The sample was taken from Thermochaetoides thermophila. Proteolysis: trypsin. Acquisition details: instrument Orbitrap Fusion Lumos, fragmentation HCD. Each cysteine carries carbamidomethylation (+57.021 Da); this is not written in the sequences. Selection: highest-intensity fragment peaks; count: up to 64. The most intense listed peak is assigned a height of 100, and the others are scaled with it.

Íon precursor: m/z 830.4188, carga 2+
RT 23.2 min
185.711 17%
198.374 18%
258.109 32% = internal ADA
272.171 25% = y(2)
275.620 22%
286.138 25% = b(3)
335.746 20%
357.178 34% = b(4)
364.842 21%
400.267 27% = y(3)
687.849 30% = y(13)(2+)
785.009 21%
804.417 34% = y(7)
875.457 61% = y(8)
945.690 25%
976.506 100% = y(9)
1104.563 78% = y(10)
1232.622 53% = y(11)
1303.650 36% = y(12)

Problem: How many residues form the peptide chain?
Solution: Residues: 16.

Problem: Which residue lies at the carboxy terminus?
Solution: R, arginine.

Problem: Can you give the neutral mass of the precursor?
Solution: 1658.823 Da. Working: subtract the proton mass 1.00728 from the m/z, then multiply by 2.

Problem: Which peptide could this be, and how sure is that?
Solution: VADAAQQTATSSEKPR
How sure: 99%

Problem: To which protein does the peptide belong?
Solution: Succinate dehydrogenase [ubiquinone] iron-sulfur subunit, mitochondrial (CTHT_0054850, G0SBU7, Chaetomium thermophilum), residues 39 to 54.

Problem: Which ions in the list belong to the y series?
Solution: y2, y3, y7, y8, y9, y10, y11, y12 and y13.

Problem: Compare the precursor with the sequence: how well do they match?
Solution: Calc. m/z 830.4185, error +0.4 ppm.